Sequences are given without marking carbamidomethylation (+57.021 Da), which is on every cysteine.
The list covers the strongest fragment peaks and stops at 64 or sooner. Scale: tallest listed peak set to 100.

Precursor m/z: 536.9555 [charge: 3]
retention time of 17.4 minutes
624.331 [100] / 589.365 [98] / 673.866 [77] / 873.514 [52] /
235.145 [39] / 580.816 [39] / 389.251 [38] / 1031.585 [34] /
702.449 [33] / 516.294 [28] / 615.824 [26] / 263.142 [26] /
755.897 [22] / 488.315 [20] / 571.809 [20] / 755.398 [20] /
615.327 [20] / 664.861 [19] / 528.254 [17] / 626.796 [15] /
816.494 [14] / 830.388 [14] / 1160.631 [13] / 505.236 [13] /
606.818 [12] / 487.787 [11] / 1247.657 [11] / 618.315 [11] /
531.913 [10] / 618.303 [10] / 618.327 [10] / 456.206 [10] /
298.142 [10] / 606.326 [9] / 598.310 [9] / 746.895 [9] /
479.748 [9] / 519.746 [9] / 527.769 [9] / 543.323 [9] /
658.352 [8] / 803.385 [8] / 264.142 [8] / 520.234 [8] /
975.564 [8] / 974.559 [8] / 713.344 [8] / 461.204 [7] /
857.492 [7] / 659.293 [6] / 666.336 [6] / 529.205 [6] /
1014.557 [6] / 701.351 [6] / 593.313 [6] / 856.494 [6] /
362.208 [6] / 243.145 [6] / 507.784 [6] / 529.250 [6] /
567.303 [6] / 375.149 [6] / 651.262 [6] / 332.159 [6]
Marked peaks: a2 235.145; internal NK 243.145; b2 263.142; b3 362.208; internal SEGT 375.149; y3 389.251; y9++ 487.787; y4 488.315; y10-NH3++ 507.784; y10++ 516.294; y11-H2O++ 571.809; y11++ 580.816; y5 589.365; y12-H2O++ 615.327; y12-NH3++ 615.824; y12++ 624.331; y13-H2O++ 664.861; y13++ 673.866; y6 702.449; y14++ 755.398; y14++ isotope 755.897; y7 816.494; y8-NH3 856.494; y8-NH3 isotope 857.492; y8 873.514; y9 974.559; y9 isotope 975.564; y10-NH3 1014.557; y10 1031.585; y11 1160.631; y12 1247.657
Proposed sequence: VYVSEGTGNITVNKK - 0.99
Mods: none
Chemical formula: C70H117N19O24
Mass error: -4.5 ppm
Intensity explained: 73%
Cleavages seen: 12 of 14
Observed mass: 1607.845 Da

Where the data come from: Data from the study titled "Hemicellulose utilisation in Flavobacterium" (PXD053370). Sample: Flavobacterium sp. F52. The sample: strain: DSM2064 (UW101); material: whole cells; medium: minimal A medium with xyloglucan. Protein digestion was performed with trypsin. Analysis was carried out on Orbitrap Fusion.